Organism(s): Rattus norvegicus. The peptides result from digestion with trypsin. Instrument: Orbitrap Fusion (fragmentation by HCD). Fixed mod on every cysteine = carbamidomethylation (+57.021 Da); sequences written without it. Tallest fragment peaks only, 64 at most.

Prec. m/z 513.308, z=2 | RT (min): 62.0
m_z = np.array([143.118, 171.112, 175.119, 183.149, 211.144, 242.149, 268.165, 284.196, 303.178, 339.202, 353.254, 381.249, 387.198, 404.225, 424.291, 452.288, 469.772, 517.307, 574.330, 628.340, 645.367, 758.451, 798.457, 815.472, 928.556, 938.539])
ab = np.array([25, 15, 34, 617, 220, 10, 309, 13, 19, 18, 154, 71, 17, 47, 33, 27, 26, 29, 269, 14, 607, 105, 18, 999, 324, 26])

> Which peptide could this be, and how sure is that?
PLGIAGLTGAR - very high, 99%

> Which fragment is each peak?
815.472 y9, 183.149 a2, 645.367 y7, 928.556 y10, 268.165 b3, 574.330 y6, 211.144 b2, 353.254 a4, 758.451 y8, 381.249 b4, 404.225 y4, 175.119 y1, 424.291 a5, 517.307 y5, 452.288 b5, 143.118 internal LG-CO, 303.178 y3, 387.198 y4-NH3, 171.112 internal LG, 628.340 y7-NH3, 284.196 internal LGI, 242.149 internal GIA

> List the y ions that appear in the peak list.
y1, y3, y4, y5, y6, y7, y8, y9 and y10.